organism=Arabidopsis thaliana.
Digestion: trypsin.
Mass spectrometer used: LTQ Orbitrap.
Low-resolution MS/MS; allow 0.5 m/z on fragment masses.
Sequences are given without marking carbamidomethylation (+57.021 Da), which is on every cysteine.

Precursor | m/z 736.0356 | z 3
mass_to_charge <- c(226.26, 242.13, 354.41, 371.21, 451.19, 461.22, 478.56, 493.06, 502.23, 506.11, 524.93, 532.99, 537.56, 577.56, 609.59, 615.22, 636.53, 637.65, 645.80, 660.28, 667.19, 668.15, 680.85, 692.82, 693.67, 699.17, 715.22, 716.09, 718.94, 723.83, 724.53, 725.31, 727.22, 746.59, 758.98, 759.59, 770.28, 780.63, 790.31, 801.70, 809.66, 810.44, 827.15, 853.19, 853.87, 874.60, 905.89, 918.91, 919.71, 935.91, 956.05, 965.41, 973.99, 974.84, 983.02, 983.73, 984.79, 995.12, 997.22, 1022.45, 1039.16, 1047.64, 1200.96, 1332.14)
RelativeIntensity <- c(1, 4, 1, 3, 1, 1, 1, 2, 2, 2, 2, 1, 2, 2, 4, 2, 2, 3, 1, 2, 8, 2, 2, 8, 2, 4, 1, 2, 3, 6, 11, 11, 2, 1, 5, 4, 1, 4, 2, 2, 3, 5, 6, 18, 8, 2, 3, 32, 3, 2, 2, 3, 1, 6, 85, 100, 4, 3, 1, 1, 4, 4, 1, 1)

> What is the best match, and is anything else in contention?
#1 LQEMSTALDQSELDKGELAK | firm, 99%

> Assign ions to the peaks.
y18^2 at 983.02, y17^2 at 918.91, y16^2 at 853.19, y12^2 or b12^2 at 667.19, y14^2 at 758.98, b2 at 242.13, y11^2 at 609.59, y15^2 at 809.66, b3 at 371.21, b18^2 at 995.12

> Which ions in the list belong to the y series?
y11, y14, y15, y16, y17 and y18.

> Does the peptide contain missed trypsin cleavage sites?
1, C-terminal to K15.

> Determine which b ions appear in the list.
b2, b3 and b18.

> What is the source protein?
Trans-Golgi network-localized SYP41-interacting protein 1 (TNO1, F4I9A2), residues 430 to 449; number of other genes with the same peptide: 4.